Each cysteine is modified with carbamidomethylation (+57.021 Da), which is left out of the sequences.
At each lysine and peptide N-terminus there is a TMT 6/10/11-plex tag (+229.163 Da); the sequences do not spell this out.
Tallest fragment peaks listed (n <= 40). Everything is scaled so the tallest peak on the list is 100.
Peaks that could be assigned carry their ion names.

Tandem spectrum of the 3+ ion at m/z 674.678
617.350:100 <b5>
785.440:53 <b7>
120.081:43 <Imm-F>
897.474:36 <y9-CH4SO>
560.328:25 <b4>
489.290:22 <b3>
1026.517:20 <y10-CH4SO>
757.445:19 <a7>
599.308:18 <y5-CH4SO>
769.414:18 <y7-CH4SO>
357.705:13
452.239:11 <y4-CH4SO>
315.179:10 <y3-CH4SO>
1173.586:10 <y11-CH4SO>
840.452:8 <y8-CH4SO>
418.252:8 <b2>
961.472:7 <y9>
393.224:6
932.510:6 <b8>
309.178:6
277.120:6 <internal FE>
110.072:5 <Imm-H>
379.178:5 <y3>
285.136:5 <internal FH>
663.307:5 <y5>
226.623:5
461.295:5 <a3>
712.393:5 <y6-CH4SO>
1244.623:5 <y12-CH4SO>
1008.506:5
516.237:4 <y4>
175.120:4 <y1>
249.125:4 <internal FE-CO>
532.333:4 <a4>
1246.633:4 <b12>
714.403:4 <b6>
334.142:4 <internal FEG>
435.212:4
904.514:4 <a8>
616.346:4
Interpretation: STAAGPAFEGAGIFHGM(+15.99)R
Confidence: 0.98
Modifications: oxidation on M17
Formula: C86[13C]4H137N24[15N]O26S
Theoretical neutral mass: 2020.9992 Da
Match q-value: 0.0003
Cleavage: one end was not made by the enzyme

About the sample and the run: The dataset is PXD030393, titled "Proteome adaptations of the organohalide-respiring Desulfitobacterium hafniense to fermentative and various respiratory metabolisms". Organism of origin: Desulfitobacterium hafniense DCB-2. Sample conditions: strain: DCB-2; material: cells; extract: OFF-Gel peptide fraction; fraction: 10. Proteins were proteolysed with trypsin. Measured on Orbitrap Fusion Lumos (HCD).